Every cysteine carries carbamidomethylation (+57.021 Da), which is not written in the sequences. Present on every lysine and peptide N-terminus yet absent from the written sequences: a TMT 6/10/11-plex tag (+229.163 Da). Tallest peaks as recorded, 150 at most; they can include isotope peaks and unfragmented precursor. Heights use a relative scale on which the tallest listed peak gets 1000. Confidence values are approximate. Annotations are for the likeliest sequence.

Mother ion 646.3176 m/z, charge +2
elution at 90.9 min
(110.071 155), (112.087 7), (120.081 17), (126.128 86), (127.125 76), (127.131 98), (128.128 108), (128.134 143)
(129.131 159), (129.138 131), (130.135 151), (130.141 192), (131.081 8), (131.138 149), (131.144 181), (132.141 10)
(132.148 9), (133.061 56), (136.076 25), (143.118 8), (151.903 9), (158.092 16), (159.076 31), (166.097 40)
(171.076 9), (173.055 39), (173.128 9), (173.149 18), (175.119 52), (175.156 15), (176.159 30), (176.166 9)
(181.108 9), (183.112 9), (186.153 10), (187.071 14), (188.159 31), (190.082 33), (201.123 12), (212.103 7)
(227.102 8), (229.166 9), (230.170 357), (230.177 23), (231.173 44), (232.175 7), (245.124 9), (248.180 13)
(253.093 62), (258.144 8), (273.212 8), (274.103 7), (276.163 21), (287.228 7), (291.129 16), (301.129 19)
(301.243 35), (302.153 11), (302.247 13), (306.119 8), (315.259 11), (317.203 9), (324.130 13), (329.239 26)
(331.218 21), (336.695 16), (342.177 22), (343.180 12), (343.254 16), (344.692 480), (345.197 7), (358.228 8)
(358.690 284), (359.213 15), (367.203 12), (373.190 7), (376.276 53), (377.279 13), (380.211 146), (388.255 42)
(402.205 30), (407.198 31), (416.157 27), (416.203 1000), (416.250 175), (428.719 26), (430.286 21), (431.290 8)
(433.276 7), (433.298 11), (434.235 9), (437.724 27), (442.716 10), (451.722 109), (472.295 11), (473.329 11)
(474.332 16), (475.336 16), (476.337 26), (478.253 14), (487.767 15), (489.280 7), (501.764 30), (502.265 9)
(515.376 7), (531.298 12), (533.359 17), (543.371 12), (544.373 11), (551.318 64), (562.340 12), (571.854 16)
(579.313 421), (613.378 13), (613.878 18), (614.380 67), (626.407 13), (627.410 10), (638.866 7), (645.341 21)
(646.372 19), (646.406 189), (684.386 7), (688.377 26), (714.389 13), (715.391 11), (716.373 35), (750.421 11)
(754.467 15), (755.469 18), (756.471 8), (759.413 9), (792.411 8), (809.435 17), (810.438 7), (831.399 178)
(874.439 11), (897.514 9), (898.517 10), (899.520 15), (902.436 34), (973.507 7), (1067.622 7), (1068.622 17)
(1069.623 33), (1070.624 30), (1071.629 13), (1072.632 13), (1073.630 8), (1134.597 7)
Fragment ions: 110.07: imm(H) | 126.13: tag reporter | 127.13: tag reporter | 127.13: tag reporter | 128.13: tag reporter | 128.13: tag reporter | 129.13: tag reporter | 129.14: tag reporter | 130.14: tag reporter | 130.14: tag reporter | 131.08: internal TG-CO | 131.14: tag reporter | 131.14: tag reporter | 132.14: tag reporter 13C | 132.15: tag reporter 13C | 133.06: y1 | 136.08: imm(Y) | 159.08: internal TG | 173.06: y2-NH3 | 173.13: internal VT-CO | 183.11: internal VT-H2O | 187.07: internal DA | 190.08: y2 | 201.12: internal VT | 230.17: cleaved tag | 231.17: cleaved tag 13C | 232.18: cleaved tag 13C2 | 253.09: internal HD | 258.14: internal VTG | 274.10: y3-NH3 | 291.13: y3 | 301.13: internal YH | 324.13: internal HDA | 388.26: a1 | 407.20: b4-H2O++ | 416.16: internal YHD | 416.20: b4++ | 416.25: b1 | 442.72: b5-H2O++ | 451.72: b5++ | 551.32: a2 | 579.31: b2 | 688.38: a3 | 716.37: b3 | 831.40: b4 | 874.44: a5 | 902.44: b5
Call: WYHDAVTGN - confident
Elemental formula: C56[13C]4H83N14[15N]O17
Precursor mass error: +0.8 ppm
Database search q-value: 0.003
Order not shown by the fragments: none

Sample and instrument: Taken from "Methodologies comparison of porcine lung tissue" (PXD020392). The analysed material came from Sus scrofa domesticus. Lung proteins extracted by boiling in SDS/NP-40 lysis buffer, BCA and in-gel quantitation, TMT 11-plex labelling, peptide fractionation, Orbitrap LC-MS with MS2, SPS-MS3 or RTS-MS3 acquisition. The enzyme used for digestion was trypsin. Fragmentation: HCD; instrument: Orbitrap Fusion Lumos.